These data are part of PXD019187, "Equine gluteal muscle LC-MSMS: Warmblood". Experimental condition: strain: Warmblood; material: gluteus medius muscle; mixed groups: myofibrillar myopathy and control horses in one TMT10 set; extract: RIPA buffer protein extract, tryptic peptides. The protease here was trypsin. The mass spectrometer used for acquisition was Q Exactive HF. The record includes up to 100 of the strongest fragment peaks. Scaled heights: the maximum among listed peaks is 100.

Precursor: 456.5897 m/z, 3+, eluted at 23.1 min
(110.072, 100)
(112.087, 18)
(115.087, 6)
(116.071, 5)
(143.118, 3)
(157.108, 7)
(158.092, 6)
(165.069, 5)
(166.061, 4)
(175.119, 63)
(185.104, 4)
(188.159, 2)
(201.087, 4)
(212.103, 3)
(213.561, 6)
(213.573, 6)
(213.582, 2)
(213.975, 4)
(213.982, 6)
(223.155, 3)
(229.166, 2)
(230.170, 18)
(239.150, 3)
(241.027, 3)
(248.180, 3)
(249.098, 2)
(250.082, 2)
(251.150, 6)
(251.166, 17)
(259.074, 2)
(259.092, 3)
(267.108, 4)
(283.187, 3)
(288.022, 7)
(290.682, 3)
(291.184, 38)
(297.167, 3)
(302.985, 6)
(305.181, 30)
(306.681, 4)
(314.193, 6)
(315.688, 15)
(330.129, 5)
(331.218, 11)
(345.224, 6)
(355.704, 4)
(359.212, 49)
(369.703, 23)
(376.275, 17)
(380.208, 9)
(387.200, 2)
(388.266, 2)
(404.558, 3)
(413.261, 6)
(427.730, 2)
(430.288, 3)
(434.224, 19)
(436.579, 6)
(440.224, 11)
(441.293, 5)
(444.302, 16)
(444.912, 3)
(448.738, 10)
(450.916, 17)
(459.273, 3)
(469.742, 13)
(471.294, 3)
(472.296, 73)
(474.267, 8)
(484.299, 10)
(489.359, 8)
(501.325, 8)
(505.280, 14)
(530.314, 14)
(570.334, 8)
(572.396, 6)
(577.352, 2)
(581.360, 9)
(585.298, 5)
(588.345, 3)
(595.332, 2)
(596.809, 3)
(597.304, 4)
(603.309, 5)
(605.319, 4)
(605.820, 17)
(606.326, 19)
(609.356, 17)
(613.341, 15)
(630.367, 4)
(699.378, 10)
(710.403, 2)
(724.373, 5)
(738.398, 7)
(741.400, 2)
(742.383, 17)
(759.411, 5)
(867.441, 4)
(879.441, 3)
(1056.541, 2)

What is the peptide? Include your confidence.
{"[TMT6plex]-ELHEEAVRR": "99%"}

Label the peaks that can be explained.
Imm-H 110.07
Imm-R-NH3 112.09
y1-H2O 157.11
y1-NH3 158.09
y1 175.12
internal EA 201.09
internal LH-CO 223.16
intact tag 230.17
internal HE-H2O 249.10
internal LH 251.15
y4++ 251.17
internal EE 259.09
internal HE 267.11
b3++ 305.18
y5-H2O++ 306.68
y2-NH3 314.19
y5++ 315.69
internal EEA 330.13
y2 331.22
b1 359.21
b4++ 369.70
y6++ 380.21
y3-NH3 413.26
y3 430.29
b5++ 434.22
y7-NH3++ 440.22
a2 444.30
y7++ 448.74
p-NH3+++ 450.92
b6++ 469.74
b2 472.30
y4-NH3 484.30
y4 501.33
y8++ 505.28
a3 581.36
b3 609.36
y5-NH3 613.34
y5 630.37
a4 710.40
b4 738.40
y6-H2O 741.40
y6-NH3 742.38
y6 759.41
b5 867.44
y7-NH3 879.44